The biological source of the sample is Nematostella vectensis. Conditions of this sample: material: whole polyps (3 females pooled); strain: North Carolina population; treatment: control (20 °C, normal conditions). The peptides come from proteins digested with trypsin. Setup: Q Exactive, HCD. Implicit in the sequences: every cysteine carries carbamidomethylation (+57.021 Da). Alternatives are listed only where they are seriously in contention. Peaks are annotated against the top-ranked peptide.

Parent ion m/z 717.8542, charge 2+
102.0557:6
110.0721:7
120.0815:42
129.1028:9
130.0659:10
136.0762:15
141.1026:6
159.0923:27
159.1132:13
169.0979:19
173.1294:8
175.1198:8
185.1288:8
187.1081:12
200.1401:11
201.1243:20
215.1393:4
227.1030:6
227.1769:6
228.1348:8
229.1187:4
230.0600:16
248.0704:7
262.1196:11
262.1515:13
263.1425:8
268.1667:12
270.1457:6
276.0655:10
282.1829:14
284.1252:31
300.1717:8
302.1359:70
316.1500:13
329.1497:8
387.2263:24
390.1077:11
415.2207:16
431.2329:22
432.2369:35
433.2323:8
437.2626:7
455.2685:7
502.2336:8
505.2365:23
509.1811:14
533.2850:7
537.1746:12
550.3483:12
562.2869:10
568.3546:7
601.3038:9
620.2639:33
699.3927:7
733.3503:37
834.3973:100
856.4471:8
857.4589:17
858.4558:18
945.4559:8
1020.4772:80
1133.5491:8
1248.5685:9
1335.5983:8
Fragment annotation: y1 at 175.12, y2 at 262.15, y4 at 505.24, y5 at 620.26, y6 at 733.35, y7 at 834.40, y8 at 1020.48, y9 at 1133.55, b2 at 187.11, b3 at 302.14, b4 at 415.22, b5 at 601.30, y8-17(2+) at 502.23, b2-18 at 169.10, b3-18 at 284.13, a2 at 159.11, a4 at 387.23, int(DL-28) at 201.12, int(TI) at 215.14, int(DL) at 229.12, int(LW) at 300.17, int(SDL) at 316.15, imm E at 102.06, imm W at 159.09
Best match: VSDLWTIDNESR
Reliability: 99%
Modifications: none
Elemental formula: C61H95N17O23
Theoretical neutral mass: 1433.6787 Da
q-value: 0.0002
Protein: Tight junction protein ZO-1 (NEMVEDRAFT_v1g242549, A7S398)
Residues: 608-619
Taxon: Nematostella vectensis
Measured neutral mass: 1433.694 Da